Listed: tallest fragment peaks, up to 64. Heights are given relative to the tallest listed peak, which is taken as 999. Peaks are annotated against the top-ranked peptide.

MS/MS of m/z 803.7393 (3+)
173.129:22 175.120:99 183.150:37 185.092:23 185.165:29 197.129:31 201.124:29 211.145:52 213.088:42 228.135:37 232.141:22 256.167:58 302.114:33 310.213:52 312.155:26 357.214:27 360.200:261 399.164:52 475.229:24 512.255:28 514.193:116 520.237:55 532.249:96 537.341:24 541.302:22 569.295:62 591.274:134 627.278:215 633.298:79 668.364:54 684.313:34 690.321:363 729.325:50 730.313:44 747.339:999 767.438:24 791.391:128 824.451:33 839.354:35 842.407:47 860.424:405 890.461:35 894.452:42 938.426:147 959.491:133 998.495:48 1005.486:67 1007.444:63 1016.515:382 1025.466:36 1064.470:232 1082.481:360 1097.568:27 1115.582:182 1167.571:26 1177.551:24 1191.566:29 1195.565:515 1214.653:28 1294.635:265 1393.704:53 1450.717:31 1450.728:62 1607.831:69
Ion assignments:
  175.120 y1 +R
  232.141 y2 +G
  360.200 y3 +Q
  475.229 y4 +D
  532.249 y5 +G
  633.298 y6 +T
  690.321 y7 +G
  747.339 y8 +G
  860.424 y9 +L
  959.491 y10 +V
  1016.515 y11 +G
  1115.582 y12 +V
  1214.653 y13 +V
  213.088 b2 +DP
  399.164 b3 +W
  514.193 b4 +D
  627.278 b5 +L
  839.354 b7 +PD
  938.426 b8 +V
  1025.466 b9 +S
  1082.481 b10 +G
  1195.565 b11 +L
  1294.635 b12 +V
  1393.704 b13 +V
  1450.717 b14 +G
  729.325 y8-18
  730.313 y8-17
  842.407 y9-18
  998.495 y11-18
  1097.568 y12-18
  1007.444 b9-18
  1064.470 b10-18
  1177.551 b11-18
  185.092 a2
  1167.571 a11
  183.150 internal LP-28
  211.145 internal LP
  228.135 internal LGG
  256.167 internal VVG
  302.114 internal WD
  312.155 internal PDV
  357.214 internal VSGL
  512.255 internal PWDL
  569.295 internal PDVSGL
First choice: DPWDLPDVSGLVVGVLGGTGDQGR (confident, 98%)
Modified residues: none
Theoretical neutral mass: 2408.1972 Da
Protein: Prephenate dehydrogenase (SRIMR7_29640, A0ABY3Z7M9)
Position in protein: 29-52
Observed mass: 2408.196 Da
Residues the ladder does not order: D1-P2, P6-D7

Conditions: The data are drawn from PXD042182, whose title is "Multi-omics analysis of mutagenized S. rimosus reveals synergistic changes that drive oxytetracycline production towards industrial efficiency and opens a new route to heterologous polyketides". Sample source (organism): Streptomyces rimosus subsp. rimosus. Conditions of this sample: material: cells. Proteolysis: trypsin. The spectra were recorded on Q Exactive HF. The software merged each recognised isotope cluster into one peak at charge 1.